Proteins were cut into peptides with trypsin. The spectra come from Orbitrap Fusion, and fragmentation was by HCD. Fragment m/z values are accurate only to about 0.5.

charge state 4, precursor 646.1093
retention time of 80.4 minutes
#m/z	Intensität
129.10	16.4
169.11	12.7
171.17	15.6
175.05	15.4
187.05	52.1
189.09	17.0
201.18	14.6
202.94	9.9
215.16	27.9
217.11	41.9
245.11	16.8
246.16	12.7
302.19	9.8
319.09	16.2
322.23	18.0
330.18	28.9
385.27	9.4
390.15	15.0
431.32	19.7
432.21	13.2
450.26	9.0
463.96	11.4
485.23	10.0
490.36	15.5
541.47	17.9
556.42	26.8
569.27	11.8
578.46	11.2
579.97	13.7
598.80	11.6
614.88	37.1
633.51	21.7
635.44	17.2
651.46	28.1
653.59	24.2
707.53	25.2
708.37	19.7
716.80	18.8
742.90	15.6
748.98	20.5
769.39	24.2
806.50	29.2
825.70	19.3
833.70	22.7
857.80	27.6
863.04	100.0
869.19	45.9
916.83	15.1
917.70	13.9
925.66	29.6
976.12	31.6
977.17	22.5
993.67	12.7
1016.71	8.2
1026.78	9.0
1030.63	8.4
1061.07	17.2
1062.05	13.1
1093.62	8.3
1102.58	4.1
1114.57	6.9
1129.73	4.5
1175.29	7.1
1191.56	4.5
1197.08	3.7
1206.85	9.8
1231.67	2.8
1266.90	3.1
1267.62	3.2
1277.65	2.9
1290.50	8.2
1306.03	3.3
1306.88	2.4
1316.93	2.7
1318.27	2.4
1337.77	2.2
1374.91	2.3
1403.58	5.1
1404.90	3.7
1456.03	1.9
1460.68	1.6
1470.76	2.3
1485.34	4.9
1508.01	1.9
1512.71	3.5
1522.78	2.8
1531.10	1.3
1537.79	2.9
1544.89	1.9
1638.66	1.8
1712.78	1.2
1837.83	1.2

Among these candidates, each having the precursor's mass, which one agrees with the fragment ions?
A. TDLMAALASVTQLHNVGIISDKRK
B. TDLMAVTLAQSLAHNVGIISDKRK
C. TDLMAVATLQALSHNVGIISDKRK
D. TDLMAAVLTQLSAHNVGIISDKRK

Best fit: B

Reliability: very high, 99%
Fragment assignments: 129.10 = y1-H2O+; 189.09 = a2+; 217.11 = b2+; 302.19 = a3+; 330.18 = b3+; 431.32 = y3+; 579.97 = y16+++; 633.51 = y5+; 769.39 = y14++; 833.70 = y15++ or b16++; 869.19 = y16++; 925.66 = y17++; 976.12 = y18++; 1061.07 = y20++; 1114.57 = b11-NH3+; 1129.73 = y10+; 1231.67 = y23-H2O++; 1266.90 = y11+; 1337.77 = y12+; 1537.79 = y14+